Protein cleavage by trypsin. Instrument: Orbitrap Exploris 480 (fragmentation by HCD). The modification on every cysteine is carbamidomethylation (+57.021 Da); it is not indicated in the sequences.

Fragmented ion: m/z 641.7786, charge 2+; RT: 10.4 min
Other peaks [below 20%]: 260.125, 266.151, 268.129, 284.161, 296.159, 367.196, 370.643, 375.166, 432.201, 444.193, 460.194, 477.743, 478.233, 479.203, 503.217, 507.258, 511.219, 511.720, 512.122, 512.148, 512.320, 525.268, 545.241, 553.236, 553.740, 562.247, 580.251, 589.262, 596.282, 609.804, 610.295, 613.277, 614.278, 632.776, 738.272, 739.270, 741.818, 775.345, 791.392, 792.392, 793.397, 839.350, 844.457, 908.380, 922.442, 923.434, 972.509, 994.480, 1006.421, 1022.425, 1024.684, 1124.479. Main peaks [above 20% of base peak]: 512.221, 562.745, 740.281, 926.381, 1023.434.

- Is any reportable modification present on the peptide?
  The answer is no.

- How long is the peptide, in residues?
  Length: 12 residues.

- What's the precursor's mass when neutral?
  A neutral mass of 1281.543 Da follows from (m/z − 1.00728) × 2.

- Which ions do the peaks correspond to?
  512.221,y9^2
1023.434,y9
740.281,y6
562.745,y10^2
926.381,y8
553.740,y10-H2O^2
839.350,y7
260.125,b3
580.251,y5
632.776,parent-H2O^2
479.203,y4
503.217,y9-H2O^2
1124.479,y10
266.151,PSV-H2O internal
284.161,PSV internal
545.241,PSVCT internal
370.643,y6^2
908.380,y8-H2O
525.268,b6-H2O
444.193,PSVC internal
589.262,y11-H2O^2

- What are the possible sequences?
  SATPSVCTGCSR [0.99]

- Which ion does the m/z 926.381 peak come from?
  The signal at m/z 926.381 is annotated y8: the last 8 residues (SVCTGCSR), charge 1+.

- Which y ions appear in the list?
  y4, y5, y6, y7, y8, y9 and y10.

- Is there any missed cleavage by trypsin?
  It has none.